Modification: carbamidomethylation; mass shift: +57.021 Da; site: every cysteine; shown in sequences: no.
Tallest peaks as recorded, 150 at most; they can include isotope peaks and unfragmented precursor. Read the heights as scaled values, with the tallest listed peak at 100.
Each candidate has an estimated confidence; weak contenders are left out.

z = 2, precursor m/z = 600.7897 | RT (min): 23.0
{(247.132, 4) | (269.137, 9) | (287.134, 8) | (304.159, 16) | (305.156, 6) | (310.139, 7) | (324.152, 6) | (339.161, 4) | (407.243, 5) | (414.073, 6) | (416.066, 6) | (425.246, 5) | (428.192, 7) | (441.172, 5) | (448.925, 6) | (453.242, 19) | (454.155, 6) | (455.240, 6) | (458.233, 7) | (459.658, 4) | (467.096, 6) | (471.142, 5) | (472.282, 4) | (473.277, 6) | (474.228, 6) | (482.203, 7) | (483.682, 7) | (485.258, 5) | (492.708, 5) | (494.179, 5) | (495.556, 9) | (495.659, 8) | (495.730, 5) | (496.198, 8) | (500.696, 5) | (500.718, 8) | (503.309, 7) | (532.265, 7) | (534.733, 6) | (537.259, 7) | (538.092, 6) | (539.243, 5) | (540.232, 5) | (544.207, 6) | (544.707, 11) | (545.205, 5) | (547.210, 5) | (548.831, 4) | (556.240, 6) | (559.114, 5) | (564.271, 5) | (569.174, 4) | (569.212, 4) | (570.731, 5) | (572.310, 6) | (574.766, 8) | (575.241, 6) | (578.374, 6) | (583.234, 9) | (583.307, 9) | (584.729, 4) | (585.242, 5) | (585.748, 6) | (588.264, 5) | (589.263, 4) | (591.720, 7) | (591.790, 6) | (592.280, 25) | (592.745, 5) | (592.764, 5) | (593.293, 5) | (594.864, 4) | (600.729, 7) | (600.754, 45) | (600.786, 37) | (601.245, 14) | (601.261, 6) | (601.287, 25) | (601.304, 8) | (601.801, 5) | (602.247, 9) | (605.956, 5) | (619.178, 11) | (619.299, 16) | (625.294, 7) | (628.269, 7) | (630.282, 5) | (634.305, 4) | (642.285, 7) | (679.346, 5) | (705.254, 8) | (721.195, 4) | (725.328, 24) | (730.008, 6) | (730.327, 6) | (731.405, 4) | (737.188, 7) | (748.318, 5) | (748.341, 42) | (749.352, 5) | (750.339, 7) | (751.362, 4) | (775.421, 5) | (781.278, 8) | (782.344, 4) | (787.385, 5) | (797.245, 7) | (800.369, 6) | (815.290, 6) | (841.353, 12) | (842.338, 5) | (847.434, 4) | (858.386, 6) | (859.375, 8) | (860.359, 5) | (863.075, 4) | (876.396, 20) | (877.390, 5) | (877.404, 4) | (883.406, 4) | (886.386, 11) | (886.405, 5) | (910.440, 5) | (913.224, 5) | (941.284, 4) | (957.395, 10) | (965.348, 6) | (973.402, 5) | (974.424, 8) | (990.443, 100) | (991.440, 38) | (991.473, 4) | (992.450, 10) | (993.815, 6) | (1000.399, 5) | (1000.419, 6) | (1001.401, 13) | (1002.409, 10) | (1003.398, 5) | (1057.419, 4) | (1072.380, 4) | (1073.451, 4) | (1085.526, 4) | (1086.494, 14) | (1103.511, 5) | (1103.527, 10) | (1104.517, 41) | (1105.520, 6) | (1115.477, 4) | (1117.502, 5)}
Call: PLNQESVEER
Match probability: 99%
Mods: none | Chemical formula: C49H81N15O20 | Monoisotopic mass: 1199.5782 Da | Bond coverage: 7 of 9 | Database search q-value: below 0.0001 | Observed mass: 1199.565 Da | Specificity: one end was not made by the enzyme | Residues whose order the peaks leave open: V7-E8, E9-R10
Annotated peaks: 304.159 [y2 +ER] | 532.265 [y4 +VE] | 619.299 [y5 +S] | 748.341 [y6 +E] | 876.396 [y7 +Q] | 990.443 [y8 +N] | 495.730 [y8²⁺] | 1103.527 [y9 +L] | 453.242 [b4] | 287.134 [y2-NH3] | 730.327 [y6-H2O] | 858.386 [y7-H2O] | 859.375 [y7-NH3] | 973.402 [y8-NH3] | 1085.526 [y9-H2O] | 1086.494 [y9-NH3] | 564.271 [b5-H2O] | 751.362 [b7-NH3] | 425.246 [a4] | 591.790 [precursor-H2O²⁺] | 592.280 [precursor-NH3²⁺] | 877.404 [y7 iso1] | 991.440 [y8 iso1] | 992.450 [y8 iso2]

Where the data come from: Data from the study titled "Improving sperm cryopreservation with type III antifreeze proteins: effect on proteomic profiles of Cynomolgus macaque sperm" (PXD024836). Experimental condition: organism: Macaca fascicularis; material: sperm. Cleaved with trypsin. Instrument used: timsTOF Pro.